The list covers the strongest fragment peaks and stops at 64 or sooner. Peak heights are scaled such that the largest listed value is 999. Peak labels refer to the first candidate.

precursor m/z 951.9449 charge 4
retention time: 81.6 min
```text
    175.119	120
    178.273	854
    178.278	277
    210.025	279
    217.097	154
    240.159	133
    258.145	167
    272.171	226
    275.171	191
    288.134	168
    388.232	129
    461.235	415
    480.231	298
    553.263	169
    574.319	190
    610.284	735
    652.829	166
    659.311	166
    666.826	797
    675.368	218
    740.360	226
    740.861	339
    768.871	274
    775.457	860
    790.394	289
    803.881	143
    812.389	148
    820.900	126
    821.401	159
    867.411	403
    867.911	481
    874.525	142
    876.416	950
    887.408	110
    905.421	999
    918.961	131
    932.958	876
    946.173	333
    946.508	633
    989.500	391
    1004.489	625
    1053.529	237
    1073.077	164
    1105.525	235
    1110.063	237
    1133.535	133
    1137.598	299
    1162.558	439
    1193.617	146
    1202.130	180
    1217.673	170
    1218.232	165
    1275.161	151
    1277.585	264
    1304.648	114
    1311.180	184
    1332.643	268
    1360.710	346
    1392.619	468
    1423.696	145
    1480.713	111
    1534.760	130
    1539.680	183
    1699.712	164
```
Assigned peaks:
  258.15 y2-NH3+
  275.17 y2+
  461.24 y4+
  480.23 b4+
  553.26 b9++
  574.32 y5+
  610.28 b10++
  666.83 b11++
  675.37 y6+
  740.36 b12++
  740.86 b12++ iso1
  768.87 b13++
  790.39 y7+
  812.39 b14++
  867.41 b15-H2O++
  867.91 b15-NH3++
  876.42 b15++
  887.41 y8-H2O+
  905.42 y8+
  932.96 b16++
  989.50 b17++
  1004.49 y9+
  1053.53 b18++
  1105.53 b9+
  1133.54 b19++
  1162.56 y11+
  1277.59 y12+
  1304.65 a11+
  1332.64 b11+
  1392.62 y13+
  1539.68 y14+
  1699.71 y15+
Possible identities: {"DAHRPWNLDNIFGSQIIQC[+57.0215]FDDGTVDDTLGEQK": "99%"}
Modifications: carbamidomethylation on C19
Monoisotopic mass: 3803.7486 Da
Bonds covered: 22 of 32
Protein: Cell division control protein 45 (CDC45, Q08032)
Protein positions: 124-156
Neutral mass: 3803.750 Da
Order not fixed by the main ion series: D1-R4, P5-D9, G23-T24, G30-E31, Q32-K33

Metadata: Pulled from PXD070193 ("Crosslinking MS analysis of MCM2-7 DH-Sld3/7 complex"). Derived from Saccharomyces cerevisiae. The sample: run type: fraction series; material: purified MCM2-7 double hexamer-Sld3/Sld7 protein complex; treatment: BS3 crosslinking; dose: 5 mM BS3; extract: tryptic peptides, size exclusion enriched crosslinked peptides; fraction: SEC fraction 7. enzyme=trypsin. MS used: Orbitrap Fusion Lumos.